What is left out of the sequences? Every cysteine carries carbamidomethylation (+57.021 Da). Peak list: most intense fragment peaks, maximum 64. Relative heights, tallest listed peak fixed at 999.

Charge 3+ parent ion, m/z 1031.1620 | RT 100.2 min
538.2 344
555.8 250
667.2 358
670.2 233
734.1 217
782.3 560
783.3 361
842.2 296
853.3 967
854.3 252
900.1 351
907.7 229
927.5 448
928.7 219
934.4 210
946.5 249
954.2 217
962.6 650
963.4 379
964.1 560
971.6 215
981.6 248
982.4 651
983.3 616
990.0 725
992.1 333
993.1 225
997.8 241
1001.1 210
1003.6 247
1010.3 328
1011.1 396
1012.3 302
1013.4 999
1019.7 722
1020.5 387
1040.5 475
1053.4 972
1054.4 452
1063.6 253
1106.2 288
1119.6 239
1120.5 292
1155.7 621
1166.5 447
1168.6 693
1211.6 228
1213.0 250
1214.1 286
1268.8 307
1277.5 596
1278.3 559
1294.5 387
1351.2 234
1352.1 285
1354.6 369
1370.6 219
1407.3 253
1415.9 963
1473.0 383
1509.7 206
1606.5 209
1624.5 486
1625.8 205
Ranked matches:
  KIEDAIDAAIQWLDTNQLAEADEFEDK | 99%
Modifications: none
Calculated monoisotopic mass: 3090.4670 Da
Mass error: -0.9 ppm
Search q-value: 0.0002
Ions assigned:
1053.4 y9
853.3 y7
1415.9 b25(2+)
1168.6 b11
982.4 y8
962.6 y16(2+)
1155.7 b21(2+)
1277.5 b23(2+)
782.3 y6
1624.5 y14
1040.5 b10
1054.4 y9 13C
927.5 b9
1166.5 y10
1294.5 y11
1473.0 b26(2+)
1354.6 b12
783.3 y6 13C
667.2 y5
538.2 y4
842.2 b15(2+)
1120.5 b20(2+)
1352.1 y24-H2O(2+)
854.3 y7 13C
1213.0 b22(2+)
1351.2 b24(2+)
670.2 b6
1211.6 y21(2+)
1509.7 y13

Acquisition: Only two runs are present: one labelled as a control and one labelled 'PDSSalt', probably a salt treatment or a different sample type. enzyme=trypsin. Fragmentation technique: CID. Fragment m/z values are accurate only to about 0.5.